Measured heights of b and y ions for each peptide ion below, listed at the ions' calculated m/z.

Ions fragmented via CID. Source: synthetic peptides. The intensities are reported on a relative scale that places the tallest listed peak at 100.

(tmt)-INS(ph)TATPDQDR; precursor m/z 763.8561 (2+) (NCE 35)
290.146	3	y2+
315.646	2	y5++
343.254	9	b1+
418.204	50	y3+
452.212	2	y8++
457.297	8	b2+
533.231	10	y4+
592.733	3	y10++
624.296	4	b3+
630.284	68	y5+
725.343	14	b4+
731.332	100	y6+
796.380	11	b5+
802.369	13	y7+
897.428	9	b6+
903.417	36	y8+
994.481	2	b7+
1070.415	4	y9+
1109.508	29	b8+
1184.458	4	y10+
1237.566	6	b9+
1352.593	17	b10+

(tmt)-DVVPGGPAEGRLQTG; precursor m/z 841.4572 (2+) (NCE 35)
345.197	30	b1+
416.220	12	y8++
444.266	35	b2+
543.334	46	b3+
570.294	1	y12++
631.352	15	y6+
632.846	7	b11++
640.387	1	b4+
689.388	1	b12++
697.408	3	b5+
753.417	6	b13++
754.430	5	b6+
760.395	2	y7+
803.941	4	b14++
922.520	2	b8+
928.485	5	y9+
985.506	4	y10+
1042.528	5	y11+
1051.562	7	b9+
1139.580	100	y12+
1238.649	11	y13+
1337.717	8	y14+

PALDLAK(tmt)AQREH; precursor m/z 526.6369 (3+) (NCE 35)
156.077	3	y1+
169.097	7	b2+
282.181	3	b3+
397.208	13	b4+
441.220	5	y3+
469.797	14	b7++
499.291	23	y6++
505.316	10	b8++
510.292	9	b5+
534.809	15	y7++
569.279	11	y4+
581.329	6	b6+
591.351	49	y8++
640.316	22	y5+
647.396	4	b10++
648.865	37	y9++
705.407	100	y10++
711.917	20	b11++
740.925	39	y11++

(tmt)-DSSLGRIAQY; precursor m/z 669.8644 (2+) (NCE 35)
310.140	7	y2+
345.197	54	b1+
381.177	4	y3+
423.238	41	b6++
432.229	9	b2+
479.780	9	b7++
494.261	2	y4+
497.769	4	y9++
515.298	23	b8++
519.261	16	b3+
579.327	100	b9++
632.345	29	b4+
650.362	4	y5+
689.367	9	b5+
707.383	20	y6+
820.468	11	y7+
845.468	5	b6+
907.500	20	y8+
958.552	2	b7+
994.532	88	y9+
1029.589	11	b8+

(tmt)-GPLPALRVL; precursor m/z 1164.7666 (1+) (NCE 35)
384.244	3	b2+
387.271	1	y3+
497.328	62	b3+
500.355	4	y4+
571.393	5	y5+
594.381	21	b4+
665.418	55	b5+
668.445	21	y6+
778.502	44	b6+
781.529	3	y7+
878.582	16	y8+
934.604	100	b7+
1033.672	79	b8+

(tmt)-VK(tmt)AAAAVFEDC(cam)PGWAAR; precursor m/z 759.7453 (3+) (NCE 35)
317.193	7	y3+
329.239	7	b1+
343.752	11	b2++
379.270	13	b3++
409.192	4	y7++
414.789	48	b4++
450.308	54	b5++
466.706	2	y8++
485.826	100	b6++
503.272	4	y4+
531.227	2	y9++
535.360	76	b7++
560.294	11	y5+
604.761	7	y10++
608.895	43	b8++
654.296	7	y11++
657.347	57	y6+
673.416	67	b9++
686.497	11	b2+
689.814	7	y12++
725.333	13	y13++
730.929	100	b10++
796.370	4	y15++
810.945	30	b11++
817.377	67	y7+
828.571	7	b4+
859.471	7	b12++
887.982	15	b13++
899.608	7	b5+
932.404	41	y8+
970.645	13	b6+
974.999	11	y16++
981.021	7	b14++
1016.540	15	b15++
1052.058	13	b16++
1061.447	80	y9+
1069.713	15	b7+
1208.515	41	y10+
1216.782	4	b8+
1307.584	13	y11+
1378.621	7	y12+
1449.658	4	y13+
1460.851	2	b10+